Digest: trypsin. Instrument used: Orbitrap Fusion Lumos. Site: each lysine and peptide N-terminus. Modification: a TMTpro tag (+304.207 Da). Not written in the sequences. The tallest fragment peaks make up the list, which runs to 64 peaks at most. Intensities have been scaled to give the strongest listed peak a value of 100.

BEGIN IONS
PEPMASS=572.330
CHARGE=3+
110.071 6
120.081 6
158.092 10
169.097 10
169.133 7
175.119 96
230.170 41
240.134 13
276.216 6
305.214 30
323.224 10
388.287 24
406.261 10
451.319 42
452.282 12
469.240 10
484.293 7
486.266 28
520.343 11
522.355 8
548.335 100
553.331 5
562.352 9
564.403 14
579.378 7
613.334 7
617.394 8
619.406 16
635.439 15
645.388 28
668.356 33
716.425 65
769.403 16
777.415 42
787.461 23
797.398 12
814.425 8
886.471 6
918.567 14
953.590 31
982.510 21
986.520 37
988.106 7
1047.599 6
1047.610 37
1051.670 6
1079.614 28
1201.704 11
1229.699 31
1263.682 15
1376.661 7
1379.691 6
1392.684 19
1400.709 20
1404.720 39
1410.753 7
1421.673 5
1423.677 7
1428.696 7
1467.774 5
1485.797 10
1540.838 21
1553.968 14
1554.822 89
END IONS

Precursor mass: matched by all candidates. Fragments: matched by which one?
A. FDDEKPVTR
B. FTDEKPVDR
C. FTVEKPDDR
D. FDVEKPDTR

The answer is FTDEKPVDR, option B. Matched b and y ion counts: 4 for A, 11 for B, 5 for C and 4 for D.

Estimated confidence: fairly confident, 90%
Peak labels: [(175.119, "y1"), (486.266, "y4"), (918.567, "y5"), (1047.610, "y6"), (1263.682, "y8"), (452.282, "b1"), (553.331, "b2"), (668.356, "b3"), (797.398, "b4"), (1229.699, "b5"), (1540.838, "b8"), (158.092, "y1-NH3"), (469.240, "y4-NH3"), (769.403, "a4"), (1201.704, "a5"), (120.081, "Imm-F"), (305.214, "whole tag")]